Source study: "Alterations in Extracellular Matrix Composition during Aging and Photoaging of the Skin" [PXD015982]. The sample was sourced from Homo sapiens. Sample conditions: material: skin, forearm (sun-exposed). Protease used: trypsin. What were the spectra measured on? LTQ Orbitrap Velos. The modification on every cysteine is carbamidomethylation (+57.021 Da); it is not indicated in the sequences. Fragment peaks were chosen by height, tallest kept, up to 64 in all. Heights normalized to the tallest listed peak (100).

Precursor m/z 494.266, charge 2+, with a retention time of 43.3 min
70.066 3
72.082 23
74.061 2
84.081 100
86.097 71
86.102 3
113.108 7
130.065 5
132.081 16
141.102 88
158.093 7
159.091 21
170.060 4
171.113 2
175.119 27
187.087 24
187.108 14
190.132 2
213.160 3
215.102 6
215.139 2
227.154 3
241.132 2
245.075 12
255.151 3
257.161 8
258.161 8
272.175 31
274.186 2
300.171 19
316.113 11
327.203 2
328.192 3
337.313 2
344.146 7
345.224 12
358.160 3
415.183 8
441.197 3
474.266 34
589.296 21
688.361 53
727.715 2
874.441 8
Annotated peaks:
- 175.119: y(1) +R
- 274.186: y(2) +V
- 345.224: y(3) +A
- 474.266: y(4) +E
- 589.296: y(5) +D
- 688.361: y(6) +V
- 874.441: y(7) +W
- 300.171: b(2) +LW
- 158.093: y(1)-NH3
- 257.161: y(2)-NH3
- 272.175: a(2)
- 171.113: AV internal
- 187.108: VD-CO internal
- 215.102: VD internal
- 245.075: DE internal
- 316.113: DEA internal
- 344.146: VDE internal
- 415.183: VDEA internal
- 72.082: imm V
- 86.097: imm L/I
- 159.091: imm W
Match: LWVDEAVR [99%]
Elemental formula: C45H70N12O13
Calculated monoisotopic mass: 986.5185 Da
Share of listed intensity explained: 58%
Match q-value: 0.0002
Source protein: Epiplakin (EPPK1, P58107)